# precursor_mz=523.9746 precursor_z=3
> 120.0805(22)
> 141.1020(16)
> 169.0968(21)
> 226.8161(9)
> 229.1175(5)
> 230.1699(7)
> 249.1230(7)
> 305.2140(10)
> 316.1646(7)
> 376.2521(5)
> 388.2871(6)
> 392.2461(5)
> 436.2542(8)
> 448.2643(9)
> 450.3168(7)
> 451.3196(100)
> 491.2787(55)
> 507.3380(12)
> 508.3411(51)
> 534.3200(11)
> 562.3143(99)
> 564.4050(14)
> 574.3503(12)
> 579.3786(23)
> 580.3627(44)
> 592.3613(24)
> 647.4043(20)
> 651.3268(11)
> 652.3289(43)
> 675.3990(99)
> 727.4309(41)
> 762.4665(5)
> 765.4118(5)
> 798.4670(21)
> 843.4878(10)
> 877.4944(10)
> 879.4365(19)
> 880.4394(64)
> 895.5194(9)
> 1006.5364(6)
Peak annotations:
120.0805: imm. F
141.1020: internal PA-CO
169.0968: internal PA
305.2140: intact tag
316.1646: internal PAF
376.2521: b1
448.2643: y5++
451.3196: y1
491.2787: b2
534.3200: a3
562.3143: b3
580.3627: y2
647.4043: a4
675.3990: b4
727.4309: y3
798.4670: y4
843.4878: b6
895.5194: y5
Match: (tmtpro)-ADALPAFEK(tmtpro) (99%)
Modified residues: a TMTpro tag on the N-terminus and a TMTpro tag on K9
Chemical formula: C60[13C]14H118N12[15N]4O20
Theoretical neutral mass: 1568.9059 Da
Error: -2.5 ppm
Matched intensity: 63%
Backbone bonds with an ion: 8 of 8
Precursor neutral mass: 1568.902 Da
Stretches of unproven order: none
Probable second peptide in the scan: (tmtpro)-MTDLDLAGK(tmtpro) (3+, m/z 524.64): y2 508.3411, y3 579.3786, b3 652.3289, b4 765.4118, b5 880.4394

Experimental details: Proteins were subjected to digestion with trypsin. The data come from Orbitrap Fusion Lumos.